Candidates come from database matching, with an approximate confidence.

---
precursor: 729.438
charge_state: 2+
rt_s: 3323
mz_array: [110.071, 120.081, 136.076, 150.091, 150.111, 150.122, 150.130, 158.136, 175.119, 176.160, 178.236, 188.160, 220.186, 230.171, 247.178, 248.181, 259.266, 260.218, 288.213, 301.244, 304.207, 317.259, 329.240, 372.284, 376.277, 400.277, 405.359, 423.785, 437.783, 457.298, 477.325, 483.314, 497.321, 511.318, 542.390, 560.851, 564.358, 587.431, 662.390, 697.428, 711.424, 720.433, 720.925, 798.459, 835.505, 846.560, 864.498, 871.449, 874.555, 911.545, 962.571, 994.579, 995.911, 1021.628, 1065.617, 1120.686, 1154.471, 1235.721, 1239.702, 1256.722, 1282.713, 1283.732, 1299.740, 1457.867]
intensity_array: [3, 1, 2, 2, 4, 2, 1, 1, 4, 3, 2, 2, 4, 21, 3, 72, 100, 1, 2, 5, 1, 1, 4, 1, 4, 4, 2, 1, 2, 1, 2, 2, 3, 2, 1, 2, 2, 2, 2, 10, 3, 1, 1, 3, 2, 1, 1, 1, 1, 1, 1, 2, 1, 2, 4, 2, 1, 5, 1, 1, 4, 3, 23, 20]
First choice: [TMT6plex]-K[TMT6plex]TWFVYR - fairly confident
Chemical formula: C66[13C]8H110N14[15N]2O14
Calculated mass: 1456.8597 Da
Protein match: Putative teichuronic acid biosynthesis glycosyltransferase TuaG (tuaG, O32268)
Neutral mass: 1456.861 Da
Order not shown by the fragments: T2-W3
Assignments: 175.12 (y1) | 871.45 (y6) | 587.43 (b1) | 874.56 (b3) | 1021.63 (b4) | 511.32 (b4^2+) | 1120.69 (b5) | 560.85 (b5^2+) | 846.56 (a3) | 720.43 (prec-18^2+) | 720.93 (prec-17^2+) | 1457.87 (prec) | 120.08 (F immonium) | 136.08 (Y immonium) | 230.17 (intact tag)

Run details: This sample is of Bacillus subtilis PY79 origin. Experimental condition: strain: PY79; material: mature spores; extract: high pH reversed-phase peptide fraction; fraction: 8. The enzyme used for digestion was trypsin. Recorded on Orbitrap Fusion.